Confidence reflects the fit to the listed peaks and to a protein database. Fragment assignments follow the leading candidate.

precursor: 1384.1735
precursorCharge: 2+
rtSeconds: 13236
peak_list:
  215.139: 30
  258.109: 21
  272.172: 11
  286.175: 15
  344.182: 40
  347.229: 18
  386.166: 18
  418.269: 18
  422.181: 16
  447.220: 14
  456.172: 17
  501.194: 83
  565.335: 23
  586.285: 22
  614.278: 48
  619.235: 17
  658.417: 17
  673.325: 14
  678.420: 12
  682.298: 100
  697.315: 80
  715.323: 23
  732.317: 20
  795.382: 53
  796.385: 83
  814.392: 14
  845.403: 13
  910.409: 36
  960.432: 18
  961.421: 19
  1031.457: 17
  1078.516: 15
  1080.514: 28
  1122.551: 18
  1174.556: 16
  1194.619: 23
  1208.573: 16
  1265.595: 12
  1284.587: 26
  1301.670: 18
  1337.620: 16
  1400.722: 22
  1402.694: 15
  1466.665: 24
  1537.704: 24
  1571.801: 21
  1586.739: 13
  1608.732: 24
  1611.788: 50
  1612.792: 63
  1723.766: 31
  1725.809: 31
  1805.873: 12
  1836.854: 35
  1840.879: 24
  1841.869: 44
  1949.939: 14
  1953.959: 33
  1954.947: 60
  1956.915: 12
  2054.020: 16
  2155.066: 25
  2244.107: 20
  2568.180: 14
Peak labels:
b2	258.109
y3	347.229
b3	386.166
y4	418.269
b4	501.194
y5	565.335
a5	586.285
b5	614.278
y6	678.420
b6-H2O	697.315
b6	715.323
b7-H2O	796.385
b7	814.392
y14	1611.788
y14 iso1	1612.792
y16	1840.879
y16 iso1	1841.869
y17	1953.959
y17 iso1	1954.947
Assignment: (+57.02)-AEQDITVLDNPSNEEETFLFASIK
Match confidence: 75%
Other possibilities: none

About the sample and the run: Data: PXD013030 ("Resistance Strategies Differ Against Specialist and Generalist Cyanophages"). Sample details: organism: Synechococcus; treatment: cyanophage infection. For digestion, trypsin was used. Recorded with HCD fragmentation (instrument: Q Exactive).